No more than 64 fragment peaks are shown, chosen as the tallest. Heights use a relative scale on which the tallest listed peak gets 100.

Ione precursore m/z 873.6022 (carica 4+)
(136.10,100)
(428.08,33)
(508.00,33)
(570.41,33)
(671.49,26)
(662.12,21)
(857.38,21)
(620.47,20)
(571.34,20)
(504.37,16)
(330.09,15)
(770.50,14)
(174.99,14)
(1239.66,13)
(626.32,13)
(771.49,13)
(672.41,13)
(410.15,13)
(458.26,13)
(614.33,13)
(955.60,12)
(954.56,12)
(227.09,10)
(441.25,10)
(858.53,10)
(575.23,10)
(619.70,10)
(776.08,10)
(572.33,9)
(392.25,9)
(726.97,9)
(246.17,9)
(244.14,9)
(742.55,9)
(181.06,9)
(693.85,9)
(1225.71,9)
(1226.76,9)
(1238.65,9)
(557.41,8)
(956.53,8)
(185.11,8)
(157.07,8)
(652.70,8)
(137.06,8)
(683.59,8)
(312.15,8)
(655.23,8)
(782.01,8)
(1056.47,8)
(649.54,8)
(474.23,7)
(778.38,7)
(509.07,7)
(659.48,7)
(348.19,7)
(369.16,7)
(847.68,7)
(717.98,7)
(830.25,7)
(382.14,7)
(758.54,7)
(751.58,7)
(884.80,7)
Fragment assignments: 174.99 y1 +R; 458.26 y3 +PW; 557.41 y4 +V; 614.33 y5 +G; 671.49 y6 +G; 770.50 y7 +V; 954.56 y9 +PS; 157.07 y1-H2O; 441.25 y3-NH3; 1056.47 y19-H2O 2+; 474.23 b5-H3PO4; 575.23 b6-H3PO4; 655.23 b6-H2O; 758.54 b21-H3PO4 3+; 857.38 y8 or b16-H3PO4 2+
Suggested sequence: GT(ph)PVHTPKES(ph)PAGT(ph)PNPT(ph)PPSS(ph)PSVGGVPWR (confidence 25%); GT(ph)PVHT(ph)PKES(ph)PAGT(ph)PNPT(ph)PPSSPSVGGVPWR (confidence 15%); GT(ph)PVHTPKESPAGT(ph)PNPT(ph)PPS(ph)S(ph)PSVGGVPWR (confidence 10%); GT(ph)PVHT(ph)PKES(ph)PAGTPNPT(ph)PPSS(ph)PSVGGVPWR (confidence 5%)
Same sequence; the site is what is uncertain.

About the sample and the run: The sample under study is from Mus musculus. Run on Orbitrap Fusion Lumos. The fragment scans are low resolution (about ±0.5 m/z).